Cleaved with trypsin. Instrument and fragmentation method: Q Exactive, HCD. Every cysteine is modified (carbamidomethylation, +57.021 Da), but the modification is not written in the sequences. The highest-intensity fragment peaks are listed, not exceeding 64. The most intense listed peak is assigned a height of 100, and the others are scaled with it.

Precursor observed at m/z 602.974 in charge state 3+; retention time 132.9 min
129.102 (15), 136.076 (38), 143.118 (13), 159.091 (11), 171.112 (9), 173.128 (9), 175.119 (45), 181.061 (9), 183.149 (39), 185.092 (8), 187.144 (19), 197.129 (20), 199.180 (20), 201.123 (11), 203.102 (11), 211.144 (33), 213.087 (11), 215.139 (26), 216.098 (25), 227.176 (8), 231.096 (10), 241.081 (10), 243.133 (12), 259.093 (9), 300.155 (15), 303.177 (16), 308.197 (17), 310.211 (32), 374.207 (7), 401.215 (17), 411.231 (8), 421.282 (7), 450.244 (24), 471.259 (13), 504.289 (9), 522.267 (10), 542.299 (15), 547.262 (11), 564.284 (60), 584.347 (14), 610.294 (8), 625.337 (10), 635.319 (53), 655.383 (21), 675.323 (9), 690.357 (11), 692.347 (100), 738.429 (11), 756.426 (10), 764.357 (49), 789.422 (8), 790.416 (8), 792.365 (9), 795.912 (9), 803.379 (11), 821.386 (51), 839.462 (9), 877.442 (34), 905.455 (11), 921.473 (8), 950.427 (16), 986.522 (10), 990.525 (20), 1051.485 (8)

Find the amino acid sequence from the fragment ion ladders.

Precursor: m/z 602.974; charge: 3+; neutral mass: 1805.900 Da.

y ladder, read from the C-terminal end, beginning with water plus a proton (19.018):
y1 175.119: +156.101 = R
y2 303.177: +128.058 = Q
y3 450.244: +147.067 = F
y4 564.284: +114.040 = N
y5 635.319: +71.035 = A
y6 692.347: +57.028 = G
y7 821.386: +129.039 = E
y8 950.427: +129.041 = E
y9 1051.485: +101.058 = T
Delta mass, final y ion to intact peptide (MH+): 755.42 = a gap, left open

Beginning at a proton (1.007), read the b ions from the N-terminus:
b2 211.144: +210.137 = a gap that could be L/I + P
b3 308.197: +97.053 = P
b4 421.282: +113.085 = L/I
b5 584.347: +163.065 = Y
b6 655.383: +71.036 = A
b7 756.426: +101.043 = T
b9 986.522: +230.096 = a gap that could be E + T, or M + V

Combined: <gap 210.137>PLYATTEEGANFQR. These steps give only the mass of each gap. Any L could be I.

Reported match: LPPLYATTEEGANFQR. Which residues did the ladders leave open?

210.137: LP, 210.137 by calculation
The peptide's calculated mass is 1805.895 Da.

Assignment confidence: near certain
Assigned peaks: imm(Y) at 136.076, y1 at 175.119, a2 at 183.149, internal TT-H2O at 185.092, internal TT at 203.102, b2 at 211.144, internal TE-H2O at 213.087, internal TE at 231.096, internal EE-H2O at 241.081, internal EE at 259.093, y2 at 303.177, b3 at 308.197, internal PLY at 374.207, b4 at 421.282, y3 at 450.244, internal PPLY at 471.259, internal PPLYA at 542.299, y4-NH3 at 547.262, y4 at 564.284, b5 at 584.347, y5 at 635.319, b6 at 655.383, y6-NH3 at 675.323, y6 at 692.347, b7-H2O at 738.429, b7 at 756.426, y7-H2O at 803.379, y7 at 821.386, b8-H2O at 839.462, y8 at 950.427, b9 at 986.522, y9 at 1051.485